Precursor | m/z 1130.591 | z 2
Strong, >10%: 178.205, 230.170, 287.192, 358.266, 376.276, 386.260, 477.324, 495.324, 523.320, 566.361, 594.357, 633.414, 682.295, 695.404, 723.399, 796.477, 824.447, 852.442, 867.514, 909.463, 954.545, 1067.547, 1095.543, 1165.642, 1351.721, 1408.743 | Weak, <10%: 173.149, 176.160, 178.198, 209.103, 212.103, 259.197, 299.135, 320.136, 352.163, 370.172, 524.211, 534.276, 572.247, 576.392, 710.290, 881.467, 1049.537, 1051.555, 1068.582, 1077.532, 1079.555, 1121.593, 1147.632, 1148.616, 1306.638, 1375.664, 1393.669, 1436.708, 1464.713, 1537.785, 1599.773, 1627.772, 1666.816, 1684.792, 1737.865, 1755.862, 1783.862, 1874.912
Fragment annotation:
376.276  y1 +K[TMT6plex]
477.324  y2 +T
576.392  y3 +V
633.414  y4 +G
796.477  y5 +Y
867.514  y6 +A
954.545  y7 +S
1068.582  y8 +N
1165.642  y9 +P
1351.721  y10 +W
1408.743  y11 +G
1537.785  y12 +E
1666.816  y13 +E
1737.865  y14 +A
1874.912  y15 +H
287.192  b1 +[TMT6plex]-G
386.260  b2 +V
523.320  b3 +H
594.357  b4 +A
723.399  b5 +E
852.442  b6 +E
909.463  b7 +G
1095.543  b8 +W
1306.638  b10 +PN
1393.669  b11 +S
1464.713  b12 +A
1627.772  b13 +Y
1684.792  b14 +G
1783.862  b15 +V
1051.555  y8-NH3
1147.632  y9-H2O
1148.616  y9-NH3
1077.532  b8-H2O
1375.664  b11-H2O
259.197  a1
358.266  a2
495.324  a3
566.361  a4
695.404  a5
824.447  a6
881.467  a7
1067.547  a8
1436.708  a12
1599.773  a13
1755.862  a15
1121.593  p-H2O^2+
209.103  internal-HA
212.103  internal-PN
299.135  internal-PNS
370.172  internal-PNSA
230.170  cleaved tag
Potential peptides: {"[TMT6plex]-GVHAEEGWPNSAYGVTK[TMT6plex]": 0.99}
Modifications: a TMT 6/10/11-plex tag on the N-terminus and a TMT 6/10/11-plex tag on K17
Calculated mass: 2259.1690 Da
Share of listed intensity explained: 93%
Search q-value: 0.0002
Protein match: Carbonyl reductase [NADPH] 1 (Cbr1, P48758)
Residues: 182-198
Organism: Mus musculus
Precursor neutral mass: 2259.167 Da

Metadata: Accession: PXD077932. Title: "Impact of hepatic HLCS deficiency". Sampled organism(s): Mus musculus. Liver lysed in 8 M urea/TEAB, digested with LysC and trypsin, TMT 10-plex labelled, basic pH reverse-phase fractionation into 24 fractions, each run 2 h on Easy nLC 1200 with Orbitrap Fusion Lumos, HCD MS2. Conditions of this sample: run type: fraction series; material: liver; genotype: Hlcs floxed; time: 24 h fasted; tmt mix: eGFP-injected control and iCre-injected Hlcs liver knockout; fraction: 2. The enzyme used for digestion was trypsin. Instrument used: Orbitrap Fusion Lumos. Fragmentation used: HCD.